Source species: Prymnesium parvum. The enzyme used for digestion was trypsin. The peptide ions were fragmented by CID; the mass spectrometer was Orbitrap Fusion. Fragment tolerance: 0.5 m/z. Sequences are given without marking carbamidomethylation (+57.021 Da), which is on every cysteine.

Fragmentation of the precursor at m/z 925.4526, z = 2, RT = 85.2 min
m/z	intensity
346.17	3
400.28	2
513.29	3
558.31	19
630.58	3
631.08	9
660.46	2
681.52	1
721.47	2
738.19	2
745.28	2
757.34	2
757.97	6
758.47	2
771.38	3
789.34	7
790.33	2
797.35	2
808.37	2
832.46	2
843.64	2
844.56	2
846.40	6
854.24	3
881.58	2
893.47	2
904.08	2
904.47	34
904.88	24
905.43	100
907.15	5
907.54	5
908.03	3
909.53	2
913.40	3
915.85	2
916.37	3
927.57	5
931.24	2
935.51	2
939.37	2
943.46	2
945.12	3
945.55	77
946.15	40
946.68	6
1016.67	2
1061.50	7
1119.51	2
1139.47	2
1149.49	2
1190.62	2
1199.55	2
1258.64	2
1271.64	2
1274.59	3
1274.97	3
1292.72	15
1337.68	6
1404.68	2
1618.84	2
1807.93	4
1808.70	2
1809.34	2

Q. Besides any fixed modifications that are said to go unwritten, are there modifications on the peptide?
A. None.

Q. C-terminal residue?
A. Arginine, R.

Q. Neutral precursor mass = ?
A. M = (m/z − 1.00728) × 2 = 1848.891 Da.

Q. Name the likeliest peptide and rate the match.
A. ATQVIFEGVPSYPDNGR (prob. 99%)

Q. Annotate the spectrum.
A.
y3: 346.17
b4: 400.28
b5: 513.29
y5: 558.31
b6: 660.46
b7-H2O: 771.38
b7: 789.34
y7: 808.37
b8: 846.40
y8: 905.43
b9-H2O: 927.57
b9: 945.55
y10: 1061.50
y11: 1190.62
b12-H2O: 1274.59
b12: 1292.72
y12: 1337.68

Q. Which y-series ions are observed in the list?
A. y3, y5, y7, y8, y10, y11 and y12.

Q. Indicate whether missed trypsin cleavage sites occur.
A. No, none.

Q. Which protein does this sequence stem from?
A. Acetyl-coenzyme A synthetase (AB1Y20_000779, A0AB34K5T0), residues 381 to 397.